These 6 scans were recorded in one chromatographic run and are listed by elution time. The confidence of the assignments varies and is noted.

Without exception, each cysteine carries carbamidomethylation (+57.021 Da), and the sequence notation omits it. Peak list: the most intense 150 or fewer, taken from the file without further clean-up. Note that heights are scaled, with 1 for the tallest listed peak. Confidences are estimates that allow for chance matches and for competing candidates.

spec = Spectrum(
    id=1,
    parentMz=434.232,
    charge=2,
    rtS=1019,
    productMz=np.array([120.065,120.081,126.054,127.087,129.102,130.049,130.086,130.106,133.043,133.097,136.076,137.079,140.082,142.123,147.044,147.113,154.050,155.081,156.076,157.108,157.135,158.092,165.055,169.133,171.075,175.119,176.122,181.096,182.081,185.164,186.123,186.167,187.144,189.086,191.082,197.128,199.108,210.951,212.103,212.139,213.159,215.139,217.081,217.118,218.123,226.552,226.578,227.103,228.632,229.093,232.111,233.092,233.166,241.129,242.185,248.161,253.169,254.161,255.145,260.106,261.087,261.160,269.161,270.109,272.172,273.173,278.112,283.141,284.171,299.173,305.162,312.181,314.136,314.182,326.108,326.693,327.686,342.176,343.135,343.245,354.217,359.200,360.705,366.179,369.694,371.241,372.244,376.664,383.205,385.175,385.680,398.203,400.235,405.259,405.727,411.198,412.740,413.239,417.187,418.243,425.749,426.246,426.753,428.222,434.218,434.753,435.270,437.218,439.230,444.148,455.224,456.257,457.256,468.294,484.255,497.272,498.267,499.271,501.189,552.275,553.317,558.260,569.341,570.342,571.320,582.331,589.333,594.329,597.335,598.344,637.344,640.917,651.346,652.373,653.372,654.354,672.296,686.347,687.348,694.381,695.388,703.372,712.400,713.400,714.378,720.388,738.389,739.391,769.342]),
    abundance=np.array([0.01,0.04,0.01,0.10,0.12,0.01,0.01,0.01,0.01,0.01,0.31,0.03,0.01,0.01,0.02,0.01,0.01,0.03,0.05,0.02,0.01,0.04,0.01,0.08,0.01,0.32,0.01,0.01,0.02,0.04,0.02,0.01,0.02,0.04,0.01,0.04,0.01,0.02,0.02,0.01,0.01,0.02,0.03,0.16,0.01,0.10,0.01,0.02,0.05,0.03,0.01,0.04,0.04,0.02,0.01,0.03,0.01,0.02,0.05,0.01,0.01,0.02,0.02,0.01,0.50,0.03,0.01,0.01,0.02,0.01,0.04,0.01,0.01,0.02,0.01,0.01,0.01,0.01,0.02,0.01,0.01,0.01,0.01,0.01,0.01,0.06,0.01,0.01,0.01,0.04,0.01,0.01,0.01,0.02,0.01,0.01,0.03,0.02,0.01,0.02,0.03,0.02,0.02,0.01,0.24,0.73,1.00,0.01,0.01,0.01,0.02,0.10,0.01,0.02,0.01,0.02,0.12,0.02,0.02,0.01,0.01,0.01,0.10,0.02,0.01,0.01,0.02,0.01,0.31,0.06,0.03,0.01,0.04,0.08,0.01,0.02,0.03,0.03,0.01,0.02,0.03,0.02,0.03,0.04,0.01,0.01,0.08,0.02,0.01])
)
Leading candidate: GPDGKPVPT
Confidence: about even, 55%
Peaks accounted for:
* 120.07 = y1
* 217.12 = y2
* 405.73 = y8^2
* 155.08 = b2
* 270.11 = b3
* 455.22 = b5
* 552.28 = b6
* 651.35 = b7
* 199.11 = y2-18
* 437.22 = b5-18
* 127.09 = a2
* 218.12 = y2 isotope

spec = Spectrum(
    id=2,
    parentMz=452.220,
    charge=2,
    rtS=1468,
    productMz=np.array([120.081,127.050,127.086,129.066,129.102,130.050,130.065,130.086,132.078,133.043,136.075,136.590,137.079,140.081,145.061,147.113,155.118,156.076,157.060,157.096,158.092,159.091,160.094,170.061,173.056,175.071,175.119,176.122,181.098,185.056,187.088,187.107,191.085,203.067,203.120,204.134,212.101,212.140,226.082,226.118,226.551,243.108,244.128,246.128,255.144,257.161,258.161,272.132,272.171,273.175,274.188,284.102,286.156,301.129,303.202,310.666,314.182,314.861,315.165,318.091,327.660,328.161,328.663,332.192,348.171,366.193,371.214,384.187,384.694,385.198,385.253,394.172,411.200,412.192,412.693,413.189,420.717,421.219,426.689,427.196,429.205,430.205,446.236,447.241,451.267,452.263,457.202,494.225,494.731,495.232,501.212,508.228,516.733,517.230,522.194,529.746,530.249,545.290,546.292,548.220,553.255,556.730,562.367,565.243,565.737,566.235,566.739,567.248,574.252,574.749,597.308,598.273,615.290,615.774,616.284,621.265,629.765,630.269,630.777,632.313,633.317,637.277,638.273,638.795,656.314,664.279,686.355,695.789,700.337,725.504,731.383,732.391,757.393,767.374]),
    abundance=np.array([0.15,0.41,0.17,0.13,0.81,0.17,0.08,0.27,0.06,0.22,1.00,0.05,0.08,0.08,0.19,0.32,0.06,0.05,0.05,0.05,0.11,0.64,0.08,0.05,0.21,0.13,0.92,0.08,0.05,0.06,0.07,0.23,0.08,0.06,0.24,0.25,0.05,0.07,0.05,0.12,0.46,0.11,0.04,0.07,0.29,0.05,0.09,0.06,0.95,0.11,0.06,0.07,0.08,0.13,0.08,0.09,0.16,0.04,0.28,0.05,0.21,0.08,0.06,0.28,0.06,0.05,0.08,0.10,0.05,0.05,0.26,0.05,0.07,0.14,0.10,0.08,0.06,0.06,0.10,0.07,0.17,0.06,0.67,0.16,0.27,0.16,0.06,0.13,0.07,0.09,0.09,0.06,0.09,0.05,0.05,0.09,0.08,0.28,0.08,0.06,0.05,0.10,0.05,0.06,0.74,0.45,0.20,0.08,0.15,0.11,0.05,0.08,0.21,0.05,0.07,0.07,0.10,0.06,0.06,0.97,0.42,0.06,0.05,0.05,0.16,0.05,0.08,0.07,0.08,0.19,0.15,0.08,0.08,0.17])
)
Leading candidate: GDVWNQGK
Confidence: almost certain, 99%
Formula: C39H58N12O13 | Calculated mass: 902.4246 Da | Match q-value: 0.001 | Source protein: ABC transporter substrate-binding protein (CBS1_01965, A0ABX5QQA2) | Species: Fervidobacterium changbaicum | Peptide ends: one end was not made by the enzyme
Peaks accounted for:
* 147.11 = y1
* 204.13 = y2
* 332.19 = y3
* 446.24 = y4
* 632.31 = y5
* 731.38 = y6
* 366.19 = y6^2
* 173.06 = b2
* 129.10 = y1-18
* 130.09 = y1-17
* 187.11 = y2-17
* 314.18 = y3-18
* 315.17 = y3-17
* 429.21 = y4-17
* 615.29 = y5-17
* 145.06 = a2
* 244.13 = a3
* 159.09 = imm W
* 160.09 = imm W isotope
* 430.21 = y4-17 isotope
* 447.24 = y4 isotope
* 633.32 = y5 isotope
* 732.39 = y6 isotope

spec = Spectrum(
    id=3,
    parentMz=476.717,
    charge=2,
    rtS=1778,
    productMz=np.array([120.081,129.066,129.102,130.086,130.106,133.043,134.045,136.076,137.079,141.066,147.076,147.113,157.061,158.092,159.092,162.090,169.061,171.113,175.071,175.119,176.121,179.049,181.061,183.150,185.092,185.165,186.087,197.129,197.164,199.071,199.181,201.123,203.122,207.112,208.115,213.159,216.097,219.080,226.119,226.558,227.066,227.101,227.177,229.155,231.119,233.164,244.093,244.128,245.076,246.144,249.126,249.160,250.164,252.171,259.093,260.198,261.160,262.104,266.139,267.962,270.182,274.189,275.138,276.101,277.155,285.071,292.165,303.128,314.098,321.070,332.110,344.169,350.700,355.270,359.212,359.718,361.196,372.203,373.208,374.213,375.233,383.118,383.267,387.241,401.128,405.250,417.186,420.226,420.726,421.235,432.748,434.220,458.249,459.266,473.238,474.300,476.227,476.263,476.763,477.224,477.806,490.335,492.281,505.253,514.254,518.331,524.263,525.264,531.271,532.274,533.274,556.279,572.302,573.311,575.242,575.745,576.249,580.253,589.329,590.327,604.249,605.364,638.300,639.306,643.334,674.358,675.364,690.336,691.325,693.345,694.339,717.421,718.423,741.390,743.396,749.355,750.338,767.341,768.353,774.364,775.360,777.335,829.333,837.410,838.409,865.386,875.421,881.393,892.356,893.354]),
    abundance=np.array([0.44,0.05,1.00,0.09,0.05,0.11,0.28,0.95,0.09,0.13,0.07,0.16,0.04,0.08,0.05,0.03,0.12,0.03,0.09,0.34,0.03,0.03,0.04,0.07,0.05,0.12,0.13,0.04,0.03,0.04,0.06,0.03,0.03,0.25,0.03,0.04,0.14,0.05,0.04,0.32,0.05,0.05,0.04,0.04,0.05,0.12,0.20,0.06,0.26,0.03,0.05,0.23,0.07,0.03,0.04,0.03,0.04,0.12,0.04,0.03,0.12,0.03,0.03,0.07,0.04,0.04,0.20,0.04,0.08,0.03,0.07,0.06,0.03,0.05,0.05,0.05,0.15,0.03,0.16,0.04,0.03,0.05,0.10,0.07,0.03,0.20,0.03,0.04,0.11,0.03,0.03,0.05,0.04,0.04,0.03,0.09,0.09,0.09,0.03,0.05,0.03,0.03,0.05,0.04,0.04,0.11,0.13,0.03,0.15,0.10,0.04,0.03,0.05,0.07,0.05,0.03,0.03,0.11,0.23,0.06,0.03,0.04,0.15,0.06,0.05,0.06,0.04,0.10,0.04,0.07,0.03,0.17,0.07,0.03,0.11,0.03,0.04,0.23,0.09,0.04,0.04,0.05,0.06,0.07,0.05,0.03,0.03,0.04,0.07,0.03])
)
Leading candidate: ANENYWR
Confidence: highly likely, 95%
Formula: C42H57N13O13 | Calculated mass: 951.4199 Da | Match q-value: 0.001 | Peptide ends: one end was not made by the enzyme
Peaks accounted for:
* 175.12 = y1
* 361.20 = y2
* 524.26 = y3
* 638.30 = y4
* 767.34 = y5
* 881.39 = y6
* 186.09 = b2
* 344.17 = y2-17
* 169.06 = b2-17
* 158.09 = a2
* 136.08 = imm Y
* 159.09 = imm W
* 137.08 = imm Y isotope
* 176.12 = y1 isotope
* 525.26 = y3 isotope
* 639.31 = y4 isotope

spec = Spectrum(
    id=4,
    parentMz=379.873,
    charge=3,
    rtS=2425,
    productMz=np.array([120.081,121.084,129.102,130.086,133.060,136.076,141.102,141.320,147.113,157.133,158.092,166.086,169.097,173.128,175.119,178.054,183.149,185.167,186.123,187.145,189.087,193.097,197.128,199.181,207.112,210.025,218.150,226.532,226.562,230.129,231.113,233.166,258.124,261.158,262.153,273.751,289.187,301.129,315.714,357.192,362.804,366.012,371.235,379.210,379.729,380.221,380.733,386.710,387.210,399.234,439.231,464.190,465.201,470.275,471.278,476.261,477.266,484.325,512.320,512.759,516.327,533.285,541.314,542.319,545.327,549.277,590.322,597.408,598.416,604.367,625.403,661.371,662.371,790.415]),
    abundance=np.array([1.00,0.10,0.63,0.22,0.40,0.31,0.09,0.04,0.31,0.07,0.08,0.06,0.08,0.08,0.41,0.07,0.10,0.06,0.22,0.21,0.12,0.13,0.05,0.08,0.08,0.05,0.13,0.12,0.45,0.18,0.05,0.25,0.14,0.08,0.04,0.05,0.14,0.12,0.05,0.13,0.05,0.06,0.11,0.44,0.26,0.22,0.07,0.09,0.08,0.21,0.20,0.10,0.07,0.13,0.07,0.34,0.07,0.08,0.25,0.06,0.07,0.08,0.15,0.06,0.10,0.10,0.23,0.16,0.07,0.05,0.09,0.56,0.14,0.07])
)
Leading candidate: LFSEGKGPFR
Confidence: almost certain, 99%
Formula: C53H80N14O14 | Calculated mass: 1136.5978 Da | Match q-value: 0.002 | Source protein: Urocanate hydratase (hutU, A0ABX5QSJ1) | Species: Fervidobacterium changbaicum | Peptide ends: one end was not made by the enzyme
Peaks accounted for:
* 175.12 = y1
* 476.26 = y4
* 604.37 = y5
* 661.37 = y6
* 790.42 = y7
* 439.23 = y8^2
* 512.76 = y9^2
* 261.16 = b2
* 158.09 = y1-17
* 386.71 = y7-18^2
* 233.17 = a2
* 120.08 = imm F
* 121.08 = imm F isotope
* 387.21 = y7-18^2 isotope
* 477.27 = y4 isotope
* 662.37 = y6 isotope

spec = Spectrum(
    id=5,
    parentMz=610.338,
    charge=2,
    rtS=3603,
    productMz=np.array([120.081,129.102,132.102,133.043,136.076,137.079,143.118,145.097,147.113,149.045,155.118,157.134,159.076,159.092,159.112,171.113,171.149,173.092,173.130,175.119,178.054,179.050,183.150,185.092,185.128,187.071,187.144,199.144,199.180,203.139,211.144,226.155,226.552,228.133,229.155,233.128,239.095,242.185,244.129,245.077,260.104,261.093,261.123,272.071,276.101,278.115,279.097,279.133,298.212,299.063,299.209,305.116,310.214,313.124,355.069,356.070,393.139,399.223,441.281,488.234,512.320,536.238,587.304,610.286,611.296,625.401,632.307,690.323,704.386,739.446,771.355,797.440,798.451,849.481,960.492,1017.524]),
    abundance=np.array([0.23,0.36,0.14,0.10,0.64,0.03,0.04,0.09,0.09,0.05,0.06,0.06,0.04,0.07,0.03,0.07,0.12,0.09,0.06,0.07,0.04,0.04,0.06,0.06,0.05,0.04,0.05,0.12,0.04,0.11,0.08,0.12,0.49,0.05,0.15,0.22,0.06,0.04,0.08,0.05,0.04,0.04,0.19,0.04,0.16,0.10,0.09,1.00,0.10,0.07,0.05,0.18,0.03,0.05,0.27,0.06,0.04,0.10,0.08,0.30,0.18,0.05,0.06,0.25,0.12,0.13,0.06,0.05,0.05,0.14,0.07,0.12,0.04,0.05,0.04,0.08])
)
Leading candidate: KAVAAAINYDAL
Confidence: highly likely, 90%
Formula: C55H90N14O17 | Calculated mass: 1218.6608 Da | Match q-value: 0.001 | Peptide ends: one end was not made by the enzyme
Peaks accounted for:
* 132.10 = y1
* 203.14 = y2
* 299.21 = b3
* 441.28 = b5
* 512.32 = b6
* 625.40 = b7
* 739.45 = b8
* 1017.52 = b10
* 185.13 = y2-18
* 136.08 = imm Y
* 137.08 = imm Y isotope

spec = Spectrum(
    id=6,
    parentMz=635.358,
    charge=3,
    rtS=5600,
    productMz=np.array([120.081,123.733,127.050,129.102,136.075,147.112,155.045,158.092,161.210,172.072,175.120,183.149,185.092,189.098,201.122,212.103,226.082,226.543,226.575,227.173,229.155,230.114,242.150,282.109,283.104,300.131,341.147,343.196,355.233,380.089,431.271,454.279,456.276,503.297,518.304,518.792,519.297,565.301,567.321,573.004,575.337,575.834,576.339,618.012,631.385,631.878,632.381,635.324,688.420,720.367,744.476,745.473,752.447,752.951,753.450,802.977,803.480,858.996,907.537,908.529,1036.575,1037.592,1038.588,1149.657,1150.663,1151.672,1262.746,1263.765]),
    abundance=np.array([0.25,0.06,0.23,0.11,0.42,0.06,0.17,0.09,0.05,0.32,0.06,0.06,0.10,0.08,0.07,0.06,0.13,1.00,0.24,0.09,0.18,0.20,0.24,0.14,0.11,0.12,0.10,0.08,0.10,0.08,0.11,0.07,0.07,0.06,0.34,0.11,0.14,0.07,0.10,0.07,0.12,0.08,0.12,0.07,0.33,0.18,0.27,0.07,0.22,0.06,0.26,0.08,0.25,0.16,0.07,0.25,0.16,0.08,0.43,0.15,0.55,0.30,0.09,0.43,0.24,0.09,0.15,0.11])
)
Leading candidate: GNQTGALLIEYLLSQRK
Confidence: almost certain, 99%
Formula: C84H142N24O26 | Calculated mass: 1903.0527 Da | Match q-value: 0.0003 | Source protein: Phospho-sugar mutase (CBS1_03985, A0ABX5QRM6) | Species: Fervidobacterium changbaicum | Peptide ends: one end was not made by the enzyme
Peaks accounted for:
* 147.11 = y1
* 431.27 = y3
* 518.30 = y4
* 631.39 = y5
* 744.48 = y6
* 907.54 = y7
* 454.28 = y7^2
* 1036.58 = y8
* 518.79 = y8^2
* 1149.66 = y9
* 575.34 = y9^2
* 1262.75 = y10
* 631.88 = y10^2
* 688.42 = y11^2
* 752.45 = y13^2
* 802.98 = y14^2
* 172.07 = b2
* 300.13 = b3
* 129.10 = y1-18
* 155.05 = b2-17
* 283.10 = b3-17
* 201.12 = int(LS)
* 212.10 = int(QT-18)
* 227.17 = int(LL)
* 230.11 = int(QT)
* 242.15 = int(GAL)
* 343.20 = int(TGAL)
* 355.23 = int(GALL)
* 136.08 = imm Y
* 519.30 = y8^2 isotope
* 575.83 = y9^2 isotope
* 632.38 = y10^2 isotope
* 745.47 = y6 isotope
* 752.95 = y13^2 isotope
* 753.45 = y13^2 2nd isotope
* 803.48 = y14^2 isotope
* 1150.66 = y9 isotope
* 1151.67 = y9 2nd isotope

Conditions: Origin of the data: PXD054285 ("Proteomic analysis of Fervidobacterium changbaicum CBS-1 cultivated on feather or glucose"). The origin of the sample is Fervidobacterium changbaicum. Comparative shotgun proteomics of the thermophilic bacterium Fervidobacterium changbaicum CBS-1 grown anaerobically on chicken feather or glucose as sole carbon source. Cellular proteome and exoproteome were analysed to find enzymes involved in feather keratin degradation. Recorded for this sample: strain: CBS-1; genome: CP026721. The sample was digested using trypsin. The instrument was Orbitrap Exploris 480.